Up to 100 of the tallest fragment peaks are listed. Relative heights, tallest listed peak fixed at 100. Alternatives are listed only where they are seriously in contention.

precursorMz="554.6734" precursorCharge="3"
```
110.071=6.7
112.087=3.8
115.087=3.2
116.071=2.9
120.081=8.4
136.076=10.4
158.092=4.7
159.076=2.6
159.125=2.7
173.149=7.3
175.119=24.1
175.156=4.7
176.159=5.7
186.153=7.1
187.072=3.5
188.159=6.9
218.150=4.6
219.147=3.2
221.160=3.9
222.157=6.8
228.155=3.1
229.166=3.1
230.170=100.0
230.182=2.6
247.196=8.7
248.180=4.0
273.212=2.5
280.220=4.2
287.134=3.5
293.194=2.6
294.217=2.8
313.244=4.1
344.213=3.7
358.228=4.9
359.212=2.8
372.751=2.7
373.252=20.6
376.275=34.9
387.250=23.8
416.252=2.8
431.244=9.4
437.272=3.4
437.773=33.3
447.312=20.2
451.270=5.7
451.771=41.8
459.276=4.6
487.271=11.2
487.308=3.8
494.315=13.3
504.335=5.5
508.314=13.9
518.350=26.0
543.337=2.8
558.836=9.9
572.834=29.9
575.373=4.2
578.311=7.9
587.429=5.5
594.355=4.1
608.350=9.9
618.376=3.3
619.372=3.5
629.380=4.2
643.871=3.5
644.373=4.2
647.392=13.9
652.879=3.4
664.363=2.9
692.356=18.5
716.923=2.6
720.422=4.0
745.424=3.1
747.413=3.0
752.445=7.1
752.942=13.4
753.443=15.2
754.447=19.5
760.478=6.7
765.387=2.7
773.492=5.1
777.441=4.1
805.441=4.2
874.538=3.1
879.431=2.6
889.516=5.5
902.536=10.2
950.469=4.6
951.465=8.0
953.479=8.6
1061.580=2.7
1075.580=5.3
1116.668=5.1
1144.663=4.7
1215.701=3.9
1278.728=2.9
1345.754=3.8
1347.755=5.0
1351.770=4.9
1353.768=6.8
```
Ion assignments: 376.275 [y1 +K(+229.16)], 447.312 [y2 +A], 518.350 [y3 +A], 647.392 [y4 +E], 760.478 [y5 +L], 889.516 [y6 +E], 1075.580 [y8 +GE], 587.429 [b1 +(+229.16)-K(+229.16)], 294.217 [b1++], 773.492 [b3 +GE], 387.250 [b3++], 902.536 [b4 +E], 451.771 [b4++], 508.314 [b5++ +L], 1144.663 [b6 +E], 572.834 [b6++], 1215.701 [b7 +A], 608.350 [b7++], 643.871 [b8++ +A], 629.380 [y4-H2O], 874.538 [a4], 1116.668 [a6], 230.170 [tag ion], 644.373 [b8++ M+1]
Match: (+229.16)-K(+229.16)GEELEAAK(+229.16), secure
Modifications: a TMT 6/10/11-plex tag on the N-terminus, a TMT 6/10/11-plex tag on K1 and a TMT 6/10/11-plex tag on K9 | Calculated monoisotopic mass: 1660.9968 Da | Matched intensity: 45% | Neutral mass: 1660.998 Da | Order not shown by the fragments: G2-E3
Further peaks fit a co-eluting peptide: (+229.16)-NSFNLER (2+), giving 175.119 [y1], 431.244 [b2], 578.311 [b3], 692.356 [b4], 765.387 [y6], 805.441 [b5]

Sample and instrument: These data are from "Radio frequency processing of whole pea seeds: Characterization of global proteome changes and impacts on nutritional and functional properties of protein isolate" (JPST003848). Derived from Lathyrus oleraceus subsp. oleraceus. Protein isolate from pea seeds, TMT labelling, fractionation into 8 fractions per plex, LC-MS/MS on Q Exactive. Conditions of this sample: material: seed protein isolate. Cleaved with trypsin. The spectra come from Q Exactive, and fragmentation was by HCD.